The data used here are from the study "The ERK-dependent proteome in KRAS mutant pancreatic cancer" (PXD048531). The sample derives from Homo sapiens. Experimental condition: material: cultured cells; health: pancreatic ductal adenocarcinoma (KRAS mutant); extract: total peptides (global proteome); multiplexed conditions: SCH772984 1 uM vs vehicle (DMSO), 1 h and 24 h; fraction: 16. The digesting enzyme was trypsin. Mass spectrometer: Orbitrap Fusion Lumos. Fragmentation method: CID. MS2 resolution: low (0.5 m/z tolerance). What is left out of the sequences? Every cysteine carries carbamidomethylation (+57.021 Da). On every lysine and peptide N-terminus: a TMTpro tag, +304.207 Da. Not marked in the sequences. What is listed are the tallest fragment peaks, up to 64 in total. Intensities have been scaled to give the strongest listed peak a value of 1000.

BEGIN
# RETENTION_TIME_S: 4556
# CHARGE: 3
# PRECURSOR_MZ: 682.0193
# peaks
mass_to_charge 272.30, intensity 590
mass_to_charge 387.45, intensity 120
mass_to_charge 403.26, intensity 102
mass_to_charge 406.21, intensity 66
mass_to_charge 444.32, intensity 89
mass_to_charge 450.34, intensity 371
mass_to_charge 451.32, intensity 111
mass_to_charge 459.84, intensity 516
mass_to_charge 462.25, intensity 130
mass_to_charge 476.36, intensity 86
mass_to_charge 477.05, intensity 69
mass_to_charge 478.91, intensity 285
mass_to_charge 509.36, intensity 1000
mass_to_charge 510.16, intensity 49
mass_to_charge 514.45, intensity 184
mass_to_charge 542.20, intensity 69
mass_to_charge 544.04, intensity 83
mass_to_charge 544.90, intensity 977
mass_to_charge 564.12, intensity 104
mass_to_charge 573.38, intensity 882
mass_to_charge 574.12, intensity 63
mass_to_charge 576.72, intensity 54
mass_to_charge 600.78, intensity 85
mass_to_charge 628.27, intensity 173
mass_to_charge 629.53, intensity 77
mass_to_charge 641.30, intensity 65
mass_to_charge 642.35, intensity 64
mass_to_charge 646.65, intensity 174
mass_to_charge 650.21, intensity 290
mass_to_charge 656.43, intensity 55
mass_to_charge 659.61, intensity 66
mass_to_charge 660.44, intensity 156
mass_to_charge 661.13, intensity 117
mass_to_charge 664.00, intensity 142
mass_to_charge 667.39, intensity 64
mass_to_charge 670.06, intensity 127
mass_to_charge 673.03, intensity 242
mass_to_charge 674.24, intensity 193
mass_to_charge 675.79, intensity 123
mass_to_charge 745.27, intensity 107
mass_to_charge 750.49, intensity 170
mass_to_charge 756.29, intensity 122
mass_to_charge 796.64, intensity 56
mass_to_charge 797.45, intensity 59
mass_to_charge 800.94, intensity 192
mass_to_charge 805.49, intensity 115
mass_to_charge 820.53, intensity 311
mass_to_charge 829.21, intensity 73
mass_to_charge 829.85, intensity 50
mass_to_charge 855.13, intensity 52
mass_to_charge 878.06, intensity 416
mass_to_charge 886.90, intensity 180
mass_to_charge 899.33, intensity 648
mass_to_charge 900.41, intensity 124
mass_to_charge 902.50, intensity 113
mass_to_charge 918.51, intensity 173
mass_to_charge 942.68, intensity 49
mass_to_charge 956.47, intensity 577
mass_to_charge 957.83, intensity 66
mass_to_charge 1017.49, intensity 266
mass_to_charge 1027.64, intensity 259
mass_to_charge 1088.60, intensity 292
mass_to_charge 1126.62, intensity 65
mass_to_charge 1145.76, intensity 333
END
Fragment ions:
  272.30 y2
  444.32 y4
  745.27 y7
  899.33 y9
  450.34 y9(2+)
  956.47 y10
  478.91 y10(2+)
  1027.64 y11
  514.45 y11(2+)
  1126.62 y12
  564.12 y12(2+)
  805.49 b4
  918.51 b5
  459.84 b5(2+)
  1017.49 b6
  509.36 b6(2+)
  1088.60 b7
  1145.76 b8
  573.38 b8(2+)
  650.21 b10(2+)
  750.49 b12(2+)
  800.94 b13(2+)
  886.90 b15(2+)
  656.43 y6-H2O
  641.30 b10-H2O(2+)
  820.53 b14-H2O(2+)
  878.06 b15-H2O(2+)
  406.21 a1
  544.90 b7(2+) or y5
  900.41 y9 iso1
Assignment: EANWLVAGPGAETGDPR, 99%
PTMs: only the fixed ones; Calculated monoisotopic mass: 2043.0346 Da; Error: +0.7 ppm; Share of listed intensity explained: 74%; Cleavages seen: 9 of 16; Source protein: Solute carrier family 38 member 10 (SLC38A10, Q9HBR0); Location: 909-925; Organism: Homo sapiens; Neutral mass: 2043.036 Da